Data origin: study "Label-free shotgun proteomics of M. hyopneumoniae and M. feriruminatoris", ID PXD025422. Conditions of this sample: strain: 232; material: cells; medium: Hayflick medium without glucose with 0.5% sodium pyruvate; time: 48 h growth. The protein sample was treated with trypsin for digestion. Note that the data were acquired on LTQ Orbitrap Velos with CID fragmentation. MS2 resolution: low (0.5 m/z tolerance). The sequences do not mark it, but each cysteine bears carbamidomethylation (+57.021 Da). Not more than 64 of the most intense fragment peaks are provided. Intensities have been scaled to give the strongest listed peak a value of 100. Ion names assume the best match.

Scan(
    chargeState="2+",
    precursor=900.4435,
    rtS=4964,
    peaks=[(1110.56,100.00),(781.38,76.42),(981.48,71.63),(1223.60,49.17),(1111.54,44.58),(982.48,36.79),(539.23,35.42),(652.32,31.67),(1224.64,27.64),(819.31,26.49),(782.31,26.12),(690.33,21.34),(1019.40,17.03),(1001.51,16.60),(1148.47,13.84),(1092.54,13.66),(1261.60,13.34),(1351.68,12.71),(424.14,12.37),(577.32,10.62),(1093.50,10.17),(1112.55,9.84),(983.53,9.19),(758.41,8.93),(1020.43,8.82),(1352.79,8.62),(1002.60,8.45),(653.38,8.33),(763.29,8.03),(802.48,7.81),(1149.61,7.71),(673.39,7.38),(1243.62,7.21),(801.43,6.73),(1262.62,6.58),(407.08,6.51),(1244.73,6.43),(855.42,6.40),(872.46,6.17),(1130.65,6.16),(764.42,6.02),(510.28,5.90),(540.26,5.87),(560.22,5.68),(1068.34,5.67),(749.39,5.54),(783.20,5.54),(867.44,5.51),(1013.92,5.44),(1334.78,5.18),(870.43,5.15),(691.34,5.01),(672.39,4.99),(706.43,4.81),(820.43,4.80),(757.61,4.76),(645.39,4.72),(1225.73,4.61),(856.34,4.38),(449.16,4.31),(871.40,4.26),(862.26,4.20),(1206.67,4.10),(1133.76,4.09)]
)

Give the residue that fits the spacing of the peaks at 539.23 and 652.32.
Subtraction gives 113.09, which matches the residue mass of leucine or isoleucine (L/I) (113.08).

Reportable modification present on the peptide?
No, there is none to report.

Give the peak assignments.
407.08 [y(3)-17]; 424.14 [y(3)]; 449.16 [b(4)]; 539.23 [y(4)]; 540.26 [y(4) iso1]; 560.22 [b(5)-17]; 577.32 [b(5)]; 652.32 [y(5)]; 653.38 [y(5) iso1]; 672.39 [b(6)-18]; 673.39 [b(6)-17]; 690.33 [b(6)]; 691.34 [b(6) iso1]; 763.29 [y(6)-18]; 781.38 [y(6)]; 782.31 [y(6) iso1]; 801.43 [b(7)-18]; 802.48 [b(7)-17]; 819.31 [b(7)]; 820.43 [b(7) iso1]; 981.48 [y(8)]; 982.48 [y(8) iso1]; 1001.51 [b(9)-18]; 1002.60 [b(9)-18 iso1]; 1019.40 [b(9)]; 1020.43 [b(9) iso1]; 1092.54 [y(9)-18]; 1110.56 [y(9)]; 1111.54 [y(9) iso1]; 1130.65 [b(10)-18]; 1148.47 [b(10)]; 1149.61 [b(10) iso1]; 1223.60 [y(10)]; 1224.64 [y(10) iso1]; 1243.62 [b(11)-18]; 1261.60 [b(11)]; 1262.62 [b(11) iso1]; 1351.68 [y(11)]; 1352.79 [y(11) iso1]

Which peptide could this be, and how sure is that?
GLDYQIESIEIDNYK
Est. probability: 90%
Alternatives: none in contention